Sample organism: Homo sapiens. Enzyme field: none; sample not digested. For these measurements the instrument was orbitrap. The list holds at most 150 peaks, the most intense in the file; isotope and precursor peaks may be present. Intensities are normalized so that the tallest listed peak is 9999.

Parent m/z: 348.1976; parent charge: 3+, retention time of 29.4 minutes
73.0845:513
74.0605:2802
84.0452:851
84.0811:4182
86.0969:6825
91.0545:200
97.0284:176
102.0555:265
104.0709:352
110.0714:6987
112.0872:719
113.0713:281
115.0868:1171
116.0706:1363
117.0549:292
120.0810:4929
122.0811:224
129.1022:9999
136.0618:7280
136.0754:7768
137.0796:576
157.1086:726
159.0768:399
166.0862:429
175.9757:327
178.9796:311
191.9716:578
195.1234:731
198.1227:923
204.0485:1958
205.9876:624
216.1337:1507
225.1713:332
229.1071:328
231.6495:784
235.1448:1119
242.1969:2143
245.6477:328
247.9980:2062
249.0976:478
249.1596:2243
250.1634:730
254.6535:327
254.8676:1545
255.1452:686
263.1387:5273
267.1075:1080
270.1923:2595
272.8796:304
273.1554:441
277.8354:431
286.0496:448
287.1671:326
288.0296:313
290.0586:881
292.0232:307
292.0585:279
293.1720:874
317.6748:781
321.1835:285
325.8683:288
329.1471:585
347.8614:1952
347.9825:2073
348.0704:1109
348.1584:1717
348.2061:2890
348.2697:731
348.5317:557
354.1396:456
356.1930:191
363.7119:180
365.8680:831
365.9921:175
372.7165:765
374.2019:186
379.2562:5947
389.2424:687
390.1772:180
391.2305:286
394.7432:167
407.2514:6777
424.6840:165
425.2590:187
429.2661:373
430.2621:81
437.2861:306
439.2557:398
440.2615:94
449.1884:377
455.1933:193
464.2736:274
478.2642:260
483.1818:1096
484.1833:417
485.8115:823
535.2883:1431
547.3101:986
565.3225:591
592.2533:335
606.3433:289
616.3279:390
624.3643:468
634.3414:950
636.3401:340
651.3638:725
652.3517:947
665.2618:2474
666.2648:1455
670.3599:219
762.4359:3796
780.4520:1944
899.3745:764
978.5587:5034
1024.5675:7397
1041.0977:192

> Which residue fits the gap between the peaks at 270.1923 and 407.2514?
gap=137.0591; residue=histidine (H); residue mass=137.0589

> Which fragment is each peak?
y1 +F 166.0862 | y2 +P 263.1387 | y3 +K 391.2305 | y4 +S 478.2642 | y5 +G 535.2883 | y6 +T 636.3401 | b2 +RI 270.1923 | b3 +H 407.2514 | b4 2+ +T 254.6535 | b5 +G 565.3225 | b6 +S 652.3517 | b7 +K 780.4520 | b8 2+ +P 439.2557 | b3-H2O 389.2424 | b3-H2O 2+ 195.1234 | b4-H2O 2+ 245.6477 | b5-H2O 547.3101 | b6-H2O 634.3414 | b6-H2O 2+ 317.6748 | b7-H2O 762.4359 | a2 242.1969 | a3 379.2562 | int. GSK-H2O 255.1452 | int. GSK 273.1554 | int. TGSK 374.2019 | imm(T) 74.0605 | imm(K-NH3) 84.0811 | imm(L/I) 86.0969 | imm(H) 110.0714 | imm(R-NH3) 112.0872 | imm(F) 120.0810

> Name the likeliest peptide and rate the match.
  RIHTGSKPF (99%)